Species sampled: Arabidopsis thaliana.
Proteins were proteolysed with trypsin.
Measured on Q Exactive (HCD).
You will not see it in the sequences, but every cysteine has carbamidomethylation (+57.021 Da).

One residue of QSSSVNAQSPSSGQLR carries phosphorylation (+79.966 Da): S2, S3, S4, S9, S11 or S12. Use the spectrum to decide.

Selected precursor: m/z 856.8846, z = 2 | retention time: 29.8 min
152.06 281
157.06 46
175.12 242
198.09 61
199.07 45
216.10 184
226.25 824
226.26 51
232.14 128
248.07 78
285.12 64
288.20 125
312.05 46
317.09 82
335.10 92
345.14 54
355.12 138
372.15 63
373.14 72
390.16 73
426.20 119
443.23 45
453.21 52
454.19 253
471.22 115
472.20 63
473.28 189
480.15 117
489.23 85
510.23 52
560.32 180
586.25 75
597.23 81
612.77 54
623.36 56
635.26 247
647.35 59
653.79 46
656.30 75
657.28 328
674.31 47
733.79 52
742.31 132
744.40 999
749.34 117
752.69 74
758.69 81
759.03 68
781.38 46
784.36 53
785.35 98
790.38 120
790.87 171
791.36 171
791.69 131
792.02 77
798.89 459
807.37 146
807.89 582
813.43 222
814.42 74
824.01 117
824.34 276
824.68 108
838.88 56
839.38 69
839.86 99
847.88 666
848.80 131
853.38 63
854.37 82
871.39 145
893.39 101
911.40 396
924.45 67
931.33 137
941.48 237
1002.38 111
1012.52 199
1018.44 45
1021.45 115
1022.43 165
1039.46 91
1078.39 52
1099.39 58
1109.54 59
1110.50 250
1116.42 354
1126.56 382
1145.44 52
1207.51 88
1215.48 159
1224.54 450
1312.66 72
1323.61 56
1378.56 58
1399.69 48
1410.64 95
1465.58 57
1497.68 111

Answer: S9 (QSSSVNAQS(ph)PSSGQLR). The observation of y6 at 647.35 and y7 at 744.40 is consistent with S9 and inconsistent with S11. The site that agrees with y5 at 560.32, y6 at 647.35 and y7 at 744.40 is S9 and not S12. y8 at 911.40, y10 at 1110.50 and y11 at 1224.54: consistent with S9, not with S4.

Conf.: 0.99
Peak identities:
- 175.12: y1
- 198.09: b2-H2O
- 199.07: b2-NH3
- 216.10: b2
- 285.12: b3-H2O
- 288.20: y2
- 372.15: b4-H2O
- 373.14: b4-NH3
- 390.16: b4
- 471.22: b5-H2O
- 472.20: b5-NH3
- 473.28: y4
- 480.15: int(QS(ph)PS)
- 489.23: b5
- 560.32: y5
- 586.25: b6-NH3
- 612.77: y11++
- 647.35: y6
- 653.79: y12-NH3++
- 656.30: b7-H2O
- 657.28: b7-NH3
- 674.31: b7
- 744.40: y7
- 749.34: y14++
- 784.36: b8-H2O
- 785.35: b8-NH3
- 807.89: prec-H3PO4++
- 813.43: y8-H3PO4
- 847.88: prec-H2O++
- 871.39: b9-H3PO4
- 893.39: y8-H2O
- 911.40: y8
- 941.48: y9-H3PO4
- 1012.52: y10-H3PO4
- 1021.45: y9-H2O
- 1022.43: y9-NH3
- 1039.46: y9
- 1110.50: y10
- 1126.56: y11-H3PO4
- 1207.51: y11-NH3
- 1224.54: y11
- 1312.66: y13-H3PO4
- 1323.61: y12
- 1399.69: y14-H3PO4
- 1410.64: y13
- 1497.68: y14